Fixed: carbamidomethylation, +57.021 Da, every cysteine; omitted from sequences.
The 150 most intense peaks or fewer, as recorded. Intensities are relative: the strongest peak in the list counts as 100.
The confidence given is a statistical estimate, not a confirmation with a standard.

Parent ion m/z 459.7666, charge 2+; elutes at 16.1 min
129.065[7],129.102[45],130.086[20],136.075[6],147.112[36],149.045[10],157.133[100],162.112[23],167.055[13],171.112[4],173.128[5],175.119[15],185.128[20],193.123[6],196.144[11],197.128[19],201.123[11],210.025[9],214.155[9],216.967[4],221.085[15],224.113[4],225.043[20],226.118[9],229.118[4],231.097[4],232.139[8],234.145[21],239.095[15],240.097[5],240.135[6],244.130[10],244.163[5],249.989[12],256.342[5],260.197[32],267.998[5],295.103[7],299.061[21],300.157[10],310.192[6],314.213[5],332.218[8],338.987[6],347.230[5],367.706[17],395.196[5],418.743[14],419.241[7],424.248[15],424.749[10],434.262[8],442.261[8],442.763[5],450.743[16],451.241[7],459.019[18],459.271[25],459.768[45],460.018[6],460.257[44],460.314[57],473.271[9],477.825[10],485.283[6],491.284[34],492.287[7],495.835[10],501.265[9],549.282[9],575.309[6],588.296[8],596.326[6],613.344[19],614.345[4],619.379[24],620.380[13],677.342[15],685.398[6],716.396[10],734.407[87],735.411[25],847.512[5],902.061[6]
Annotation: y1 (147.112) | y2 (234.145) | y3 (347.230) | y4 (434.262) | y5 (491.284) | y6 (619.379) | y6^2 (310.192) | y7 (734.407) | y7^2 (367.706) | y8^2 (424.248) | b2 (185.128) | b3 (300.157) | b7 (685.398) | y1-H2O (129.102) | y1-NH3 (130.086) | y5-H2O (473.271) | y7-H2O (716.396) | a2 (157.133) | precursor^2 (459.768) | internal SL-CO (173.128) | internal SL (201.123) | internal ID (229.118) | internal DK (244.130) | y8^2 M+1 (424.749) | y5 M+1 (492.287) | y6 M+1 (620.380) | y7 M+1 (735.411)
Candidate: AIDKGSLSK
Conf.: 0.99
Alternative assignments: -
Modified residues: none
Intensity explained: 48%
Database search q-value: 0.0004
Source protein: Outer envelope pore protein 16-1, chloroplastic (OEP161, Q9ZV24)
Protein positions: 52-60
Species: Arabidopsis thaliana

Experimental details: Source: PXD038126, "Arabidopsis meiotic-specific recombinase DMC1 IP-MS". Taxonomy: Arabidopsis thaliana. Anti-FLAG immunoprecipitation; reduction with DTT, acrylamide alkylation, FASP trypsin digestion; nanoLC (EASY-nLC 1200, C18) coupled to Orbitrap Fusion Lumos, HCD data-dependent MS/MS; Proteome Discoverer/Mascot search with lysine ubiquitination. The sample: treatment: anti-FLAG immunoprecipitation. For digestion, trypsin was used. Fragmentation was carried out by HCD, with Orbitrap Fusion Lumos as the instrument.